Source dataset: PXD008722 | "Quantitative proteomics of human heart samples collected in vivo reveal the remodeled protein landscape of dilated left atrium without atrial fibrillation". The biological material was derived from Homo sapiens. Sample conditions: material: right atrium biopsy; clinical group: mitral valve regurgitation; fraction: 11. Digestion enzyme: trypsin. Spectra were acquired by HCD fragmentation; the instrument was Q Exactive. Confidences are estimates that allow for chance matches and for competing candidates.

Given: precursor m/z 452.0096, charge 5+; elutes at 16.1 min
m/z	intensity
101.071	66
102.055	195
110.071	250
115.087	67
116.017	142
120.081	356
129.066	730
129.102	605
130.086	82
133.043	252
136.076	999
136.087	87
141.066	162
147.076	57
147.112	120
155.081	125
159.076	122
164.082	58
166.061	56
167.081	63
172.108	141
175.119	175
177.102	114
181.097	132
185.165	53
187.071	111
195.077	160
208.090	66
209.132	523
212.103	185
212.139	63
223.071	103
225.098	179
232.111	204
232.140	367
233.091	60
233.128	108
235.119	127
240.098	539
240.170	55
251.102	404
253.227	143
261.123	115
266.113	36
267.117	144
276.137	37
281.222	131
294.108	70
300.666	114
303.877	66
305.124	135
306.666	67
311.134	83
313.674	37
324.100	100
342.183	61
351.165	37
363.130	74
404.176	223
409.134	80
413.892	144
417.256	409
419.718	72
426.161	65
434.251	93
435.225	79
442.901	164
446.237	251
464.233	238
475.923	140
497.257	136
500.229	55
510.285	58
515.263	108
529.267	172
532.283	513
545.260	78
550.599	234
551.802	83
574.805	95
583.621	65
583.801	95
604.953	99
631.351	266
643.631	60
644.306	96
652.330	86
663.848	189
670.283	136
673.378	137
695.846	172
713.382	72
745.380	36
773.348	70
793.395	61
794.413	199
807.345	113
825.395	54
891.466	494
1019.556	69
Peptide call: EQADYC(cam)VSHM(ox)KPYVDGKGR [0.99]
Elemental formula: C95H146N28O32S2 | Calculated mass: 2255.0099 Da | Error: +0.7 ppm | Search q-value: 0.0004 | Protein's organism: Homo sapiens | Observed mass: 2255.012 Da
Annotation: y1 = 175.119 | y2 = 232.140 | y4 = 417.256 | y4(2+) = 209.132 | y5 = 532.283 | y6 = 631.351 | y7 = 794.413 | y8 = 891.466 | y8(2+) = 446.237 | y9 = 1019.556 | y9(2+) = 510.285 | y10(2+) = 583.801 | y11(2+) = 652.330 | y11(3+) = 435.225 | y12(2+) = 695.846 | y12(3+) = 464.233 | y13(2+) = 745.380 | y13(3+) = 497.257 | y14(2+) = 825.395 | y14(3+) = 550.599 | y15(3+) = 604.953 | y3-17(2+) = 172.108 | y10-64(2+) = 551.802 | y12-64(2+) = 663.848 | y13-64(2+) = 713.382 | y14-64(2+) = 793.395 | b2-18 = 240.098 | b3-18 = 311.134 | b4-18 = 426.161 | a1 = 102.055 | internal AD-28 = 159.076 | internal AD = 187.071 | internal SH = 225.098 | internal PY-28 = 233.128 | internal PY = 261.123 | internal M(ox)K = 276.137 | internal YC(cam) = 324.100 | internal SHM(ox)K = 500.229 | imm(Q) = 101.071 | imm(H) = 110.071 | imm(C(cam)) = 133.043 | imm(Y) = 136.076